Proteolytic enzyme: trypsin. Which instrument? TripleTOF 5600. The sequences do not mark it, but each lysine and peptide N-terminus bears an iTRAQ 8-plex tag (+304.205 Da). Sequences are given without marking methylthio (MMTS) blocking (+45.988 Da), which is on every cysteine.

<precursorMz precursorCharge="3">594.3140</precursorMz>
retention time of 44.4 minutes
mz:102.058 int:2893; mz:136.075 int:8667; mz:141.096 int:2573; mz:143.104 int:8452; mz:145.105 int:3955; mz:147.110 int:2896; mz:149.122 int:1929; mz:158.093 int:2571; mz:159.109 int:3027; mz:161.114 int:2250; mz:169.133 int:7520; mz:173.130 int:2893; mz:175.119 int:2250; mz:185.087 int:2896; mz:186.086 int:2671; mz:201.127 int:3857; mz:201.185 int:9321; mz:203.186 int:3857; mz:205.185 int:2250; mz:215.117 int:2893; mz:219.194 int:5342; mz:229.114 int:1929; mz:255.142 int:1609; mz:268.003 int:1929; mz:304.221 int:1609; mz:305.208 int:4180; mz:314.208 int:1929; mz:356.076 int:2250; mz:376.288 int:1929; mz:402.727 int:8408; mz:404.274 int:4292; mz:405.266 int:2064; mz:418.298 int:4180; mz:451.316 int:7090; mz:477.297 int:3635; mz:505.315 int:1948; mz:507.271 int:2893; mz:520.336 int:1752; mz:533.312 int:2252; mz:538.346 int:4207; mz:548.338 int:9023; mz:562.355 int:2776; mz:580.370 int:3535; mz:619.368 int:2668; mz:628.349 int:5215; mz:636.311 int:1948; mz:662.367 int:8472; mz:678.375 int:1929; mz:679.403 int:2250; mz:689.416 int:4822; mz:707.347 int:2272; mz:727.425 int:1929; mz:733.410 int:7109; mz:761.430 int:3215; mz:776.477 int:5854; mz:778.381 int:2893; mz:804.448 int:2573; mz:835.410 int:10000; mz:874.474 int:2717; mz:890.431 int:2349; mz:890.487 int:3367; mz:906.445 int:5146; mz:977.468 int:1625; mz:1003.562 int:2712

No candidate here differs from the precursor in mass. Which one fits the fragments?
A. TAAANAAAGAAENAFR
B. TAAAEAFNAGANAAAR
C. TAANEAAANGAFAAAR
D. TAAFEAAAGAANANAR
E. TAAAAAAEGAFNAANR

Choice A (TAAANAAAGAAENAFR). b and y ions matched: 14 for A, 4 for B, 4 for C, 3 for D and 4 for E.

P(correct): 0.99
Ion assignments: {"y1-NH3": 158.09, "y1": 175.12, "b2": 477.30, "y4": 507.27, "a3": 520.34, "b3": 548.34, "b4": 619.37, "y5": 636.31, "y6": 707.35, "b5": 733.41, "y7": 778.38, "b6": 804.45, "y8": 835.41, "y9": 906.45, "y10": 977.47, "b9": 1003.56}